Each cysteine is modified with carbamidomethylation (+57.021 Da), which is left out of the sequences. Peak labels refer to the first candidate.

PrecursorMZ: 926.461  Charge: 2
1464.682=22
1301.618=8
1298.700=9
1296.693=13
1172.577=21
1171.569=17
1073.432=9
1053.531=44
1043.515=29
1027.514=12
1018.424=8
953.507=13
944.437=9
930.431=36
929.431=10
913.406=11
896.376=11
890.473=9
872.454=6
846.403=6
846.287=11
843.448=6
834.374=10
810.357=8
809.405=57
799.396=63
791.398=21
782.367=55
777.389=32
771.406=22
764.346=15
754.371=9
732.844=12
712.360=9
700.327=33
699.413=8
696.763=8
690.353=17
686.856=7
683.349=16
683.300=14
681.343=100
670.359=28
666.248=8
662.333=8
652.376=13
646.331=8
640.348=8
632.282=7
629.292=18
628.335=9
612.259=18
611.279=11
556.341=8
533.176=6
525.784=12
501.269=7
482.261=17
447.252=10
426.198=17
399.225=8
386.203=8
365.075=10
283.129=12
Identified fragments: 681.343 is y6 | 799.396 is b8 | 809.405 is y7 | 782.367 is b8-NH3 | 1053.531 is y9 | 930.431 is b9 | 700.327 is b7 | 1043.515 is b10 | 771.406 is a8 | 791.398 is y7-H2O | 1172.577 is b11 iso1 | 629.292 is b6 | 612.259 is b6-NH3 | 1171.569 is b11 | 426.198 is b4-H2O | 683.300 is b7-NH3 | 283.129 is y2 | 611.279 is b6-H2O | 913.406 is b9-NH3 | 386.203 is internal ISNA | 399.225 is internal PSLT
Ranked matches:
1) ENISNAAVMIQPSLTTY: fairly high, 90%
Mods: none
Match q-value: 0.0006
Precursor neutral mass: 1850.907 Da
Termini: one end was not made by the enzyme
Order not shown by the fragments: E1-A6, P12-T15, T16-Y17

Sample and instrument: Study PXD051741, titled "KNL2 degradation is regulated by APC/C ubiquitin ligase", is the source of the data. The sample was sourced from Arabidopsis thaliana. Conditions of this sample: extract: IgG bead affinity purification, in-gel tryptic digest. Cleavage enzyme: trypsin. Instrument used: maXis.